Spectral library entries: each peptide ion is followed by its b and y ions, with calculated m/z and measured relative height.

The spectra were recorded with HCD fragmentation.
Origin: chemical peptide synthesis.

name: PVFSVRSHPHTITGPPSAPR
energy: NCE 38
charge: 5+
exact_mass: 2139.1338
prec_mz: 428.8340
moz: [136.589, 175.119, 197.128, 264.150, 272.172, 304.168, 312.677, 343.209, 344.197, 382.205, 387.219, 410.891, 415.888, 430.241, 453.582, 455.748, 504.275, 506.272, 527.294, 567.307, 572.804, 615.833, 623.328, 758.905, 773.430, 910.489]
rel_int: [9, 254, 288, 46, 281, 24, 16, 148, 39, 129, 31, 9, 120, 585, 10, 129, 52, 33, 999, 47, 110, 11, 105, 12, 28, 184]
assignment: ["y2²⁺", "y1", "b2", "y5²⁺", "y2", "b8³⁺", "y6²⁺", "y3", "b3", "b10³⁺", "b7²⁺", "y12³⁺", "b11³⁺", "y4", "b12³⁺", "b8²⁺", "b9²⁺", "b14³⁺", "y5", "y11²⁺", "b10²⁺", "y12²⁺", "b11²⁺", "b14²⁺", "b7", "b8"]

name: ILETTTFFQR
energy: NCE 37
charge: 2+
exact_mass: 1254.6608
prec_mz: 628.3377
moz: [175.119, 227.175, 303.178, 356.218, 400.208, 450.246, 457.266, 597.314, 698.362, 799.410, 900.457, 1029.500, 1142.584]
rel_int: [374, 605, 125, 64, 6, 307, 14, 384, 444, 448, 765, 999, 225]
assignment: ["y1", "b2", "y2", "b3", "y6²⁺", "y3", "b4", "y4", "y5", "y6", "y7", "y8", "y9"]

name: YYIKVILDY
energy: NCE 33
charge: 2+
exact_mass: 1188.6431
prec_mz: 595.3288
moz: [182.081, 297.108, 327.134, 667.381, 780.465, 863.524, 893.549, 1008.576]
rel_int: [999, 391, 338, 221, 224, 214, 155, 142]
assignment: ["y1", "y2", "b2", "b5", "b6", "y7", "b7", "b8"]

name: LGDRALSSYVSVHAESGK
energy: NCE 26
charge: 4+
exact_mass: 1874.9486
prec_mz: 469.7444
moz: [147.113, 171.113, 204.134, 243.129, 286.140, 291.166, 313.685, 314.656, 364.190, 407.706, 442.241, 457.241, 491.246, 513.278, 530.946, 538.772, 569.288, 575.299, 582.288, 588.295, 625.804, 626.362, 628.305, 713.394, 727.373, 800.426, 814.405, 913.474, 963.489]
rel_int: [150, 100, 24, 37, 29, 35, 27, 73, 29, 87, 53, 316, 104, 92, 30, 152, 62, 41, 277, 999, 229, 110, 121, 66, 56, 58, 166, 51, 39]
assignment: ["y1", "b2", "y2", "y7³⁺", "b3", "y3", "b6²⁺", "y6²⁺", "y7²⁺", "y8²⁺", "b4", "y9²⁺", "y5", "b5", "y15³⁺", "y10²⁺", "y16³⁺", "b11²⁺", "y11²⁺", "y17³⁺", "y12²⁺", "b6", "y6", "b7", "y7", "b8", "y8", "y9", "b9"]

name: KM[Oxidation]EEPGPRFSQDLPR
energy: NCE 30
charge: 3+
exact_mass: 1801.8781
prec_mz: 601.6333
moz: [175.119, 272.172, 276.138, 385.256, 405.180, 500.283, 534.223, 586.812, 635.339, 699.860, 709.822, 715.373, 764.381, 766.364, 837.899, 862.442]
rel_int: [78, 57, 32, 380, 27, 22, 106, 41, 999, 148, 219, 25, 527, 39, 632, 21]
assignment: ["y1", "y2", "b2", "y3", "b3", "y4", "b4", "y10²⁺", "y11²⁺", "y12²⁺", "b12²⁺", "y6", "y13²⁺", "b13²⁺", "y14²⁺", "y7"]

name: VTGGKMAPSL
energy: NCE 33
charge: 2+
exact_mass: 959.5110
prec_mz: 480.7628
moz: [132.102, 201.123, 219.134, 258.145, 316.187, 352.194, 387.224, 443.261, 574.302, 645.339, 646.359, 703.381, 742.392, 760.402, 829.424, 861.450]
rel_int: [935, 726, 158, 41, 694, 64, 208, 72, 112, 338, 111, 171, 86, 999, 223, 650]
assignment: ["y1", "b2", "y2", "b3", "y3", "y7²⁺", "y4", "b5", "b6", "b7", "y6", "y7", "b8", "y8", "b9", "y9"]

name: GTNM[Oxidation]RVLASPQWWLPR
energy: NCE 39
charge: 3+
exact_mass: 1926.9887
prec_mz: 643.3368
moz: [159.076, 175.119, 272.172, 385.256, 571.335, 576.256, 675.324, 757.414, 788.408, 859.445, 885.467, 885.473, 946.477, 982.526, 1069.558, 1140.595, 1171.589]
rel_int: [114, 535, 691, 424, 999, 104, 95, 951, 128, 128, 309, 309, 217, 338, 87, 42, 84]
assignment: ["b2", "y1", "y2", "y3", "y4", "b5", "b6", "y5", "b7", "b8", "y14²⁺", "y6", "b9", "y7", "y8", "y9", "b11"]

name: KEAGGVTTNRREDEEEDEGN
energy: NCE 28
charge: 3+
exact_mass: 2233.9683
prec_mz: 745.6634
moz: [133.061, 190.082, 258.145, 319.125, 329.182, 434.152, 563.194, 650.342, 707.855, 772.377, 821.280, 847.348, 896.883, 901.419, 925.393, 953.904, 958.933, 989.423, 1023.454, 1051.965, 1053.944]
rel_int: [144, 74, 68, 48, 40, 18, 15, 35, 264, 27, 33, 30, 19, 55, 62, 247, 239, 999, 131, 158, 895]
assignment: ["y1", "y2", "b2", "y3", "b3", "y4", "y5", "b12²⁺", "b13²⁺", "b14²⁺", "y7", "y14²⁺", "y15²⁺", "b16²⁺", "y16²⁺", "y17²⁺", "b17²⁺", "y18²⁺", "b18²⁺", "b19²⁺", "y19²⁺"]

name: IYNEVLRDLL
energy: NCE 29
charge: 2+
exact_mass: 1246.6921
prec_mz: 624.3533
moz: [132.102, 245.186, 277.155, 360.213, 391.198, 444.751, 486.280, 502.264, 516.314, 520.240, 558.806, 567.811, 619.309, 629.398, 728.466, 732.393, 857.509, 888.494, 971.552, 1003.521, 1116.605, 1134.615]
rel_int: [59, 17, 255, 4, 84, 8, 11, 108, 154, 76, 12, 27, 32, 343, 301, 5, 246, 40, 999, 185, 77, 257]
assignment: ["y1", "y2", "b2", "y3", "b3", "b7²⁺", "y8²⁺", "b8²⁺", "y4", "b4", "b9²⁺", "y9²⁺", "b5", "y5", "y6", "b6", "y7", "b7", "y8", "b8", "b9", "y9"]

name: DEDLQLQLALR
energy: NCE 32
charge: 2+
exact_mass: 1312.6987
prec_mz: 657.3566
moz: [175.119, 245.077, 288.203, 359.240, 360.104, 421.266, 472.324, 473.188, 477.808, 600.383, 713.467, 714.330, 841.525, 954.609, 1069.636]
rel_int: [165, 398, 137, 244, 999, 9, 255, 145, 6, 507, 910, 61, 760, 189, 253]
assignment: ["y1", "b2", "y2", "y3", "b3", "y7²⁺", "y4", "b4", "y8²⁺", "y5", "y6", "b6", "y7", "y8", "y9"]

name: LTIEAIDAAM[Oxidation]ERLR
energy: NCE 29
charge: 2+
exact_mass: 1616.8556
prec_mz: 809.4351
moz: [175.119, 215.139, 288.203, 431.732, 444.304, 457.266, 528.303, 573.347, 581.306, 641.387, 645.827, 702.369, 752.893, 756.414, 791.419, 862.456, 977.483, 1090.567, 1443.751]
rel_int: [258, 156, 124, 999, 195, 165, 313, 23, 230, 72, 60, 95, 25, 310, 67, 439, 69, 34, 49]
assignment: ["y1", "b2", "y2", "y7²⁺", "y3", "b4", "b5", "y4", "y10²⁺", "b6", "y11²⁺", "y12²⁺", "y13²⁺", "b7", "y6", "y7", "y8", "y9", "b13"]

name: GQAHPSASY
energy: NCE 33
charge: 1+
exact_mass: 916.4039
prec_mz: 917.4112
moz: [182.081, 186.087, 257.124, 269.113, 340.150, 394.183, 427.182, 491.236, 524.235, 578.268, 649.305, 661.294, 732.331, 736.337]
rel_int: [28, 44, 61, 37, 31, 999, 17, 70, 487, 82, 158, 120, 61, 110]
assignment: ["y1", "b2", "b3", "y2", "y3", "b4", "y4", "b5", "y5", "b6", "b7", "y6", "y7", "b8"]

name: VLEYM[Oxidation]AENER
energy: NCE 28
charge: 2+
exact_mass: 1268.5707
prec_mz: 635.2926
moz: [175.119, 213.160, 304.162, 342.202, 383.163, 418.204, 464.695, 505.266, 529.216, 547.247, 585.758, 618.284, 652.301, 723.338, 765.320, 852.381, 928.383, 966.424, 1057.426, 1095.466, 1170.510]
rel_int: [101, 814, 51, 323, 88, 201, 256, 46, 86, 235, 202, 671, 42, 22, 500, 11, 755, 7, 999, 8, 95]
assignment: ["y1", "b2", "y2", "b3", "y6²⁺", "y3", "y7²⁺", "b4", "y8²⁺", "y4", "y9²⁺", "y5", "b5", "b6", "y6", "b7", "y7", "b8", "y8", "b9", "y9"]